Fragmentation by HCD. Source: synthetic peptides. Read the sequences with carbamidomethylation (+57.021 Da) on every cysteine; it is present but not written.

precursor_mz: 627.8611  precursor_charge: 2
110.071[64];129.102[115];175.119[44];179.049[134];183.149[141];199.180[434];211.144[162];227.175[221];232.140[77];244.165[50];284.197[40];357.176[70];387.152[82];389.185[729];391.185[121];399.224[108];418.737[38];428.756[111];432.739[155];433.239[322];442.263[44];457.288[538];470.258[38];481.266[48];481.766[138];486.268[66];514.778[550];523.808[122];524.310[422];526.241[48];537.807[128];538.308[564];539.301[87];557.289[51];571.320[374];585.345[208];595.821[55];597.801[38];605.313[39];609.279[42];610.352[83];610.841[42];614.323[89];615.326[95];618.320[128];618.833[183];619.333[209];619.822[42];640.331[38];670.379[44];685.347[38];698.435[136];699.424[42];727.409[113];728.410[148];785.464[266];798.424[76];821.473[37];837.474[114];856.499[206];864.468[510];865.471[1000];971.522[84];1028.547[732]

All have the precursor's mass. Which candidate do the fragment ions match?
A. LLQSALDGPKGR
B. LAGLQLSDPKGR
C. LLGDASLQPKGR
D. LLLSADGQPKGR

Pick C, LLGDASLQPKGR. The matched b and y ions number 9 for A, 5 for B, 20 for C and 10 for D.

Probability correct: 99%
Fragment annotation: 175.119 [y1]; 199.180 [a2]; 227.175 [b2]; 232.140 [y2]; 284.197 [b3]; 357.176 [int(LGDA)]; 399.224 [b4]; 428.756 [y8^2+]; 442.263 [a5]; 457.288 [y4]; 470.258 [b5]; 486.268 [y9^2+]; 514.778 [y10^2+]; 557.289 [b6]; 571.320 [y11^2+]; 585.345 [y5]; 670.379 [b7]; 698.435 [y6]; 785.464 [y7]; 798.424 [b8]; 856.499 [y8]; 971.522 [y9]; 1028.547 [y10]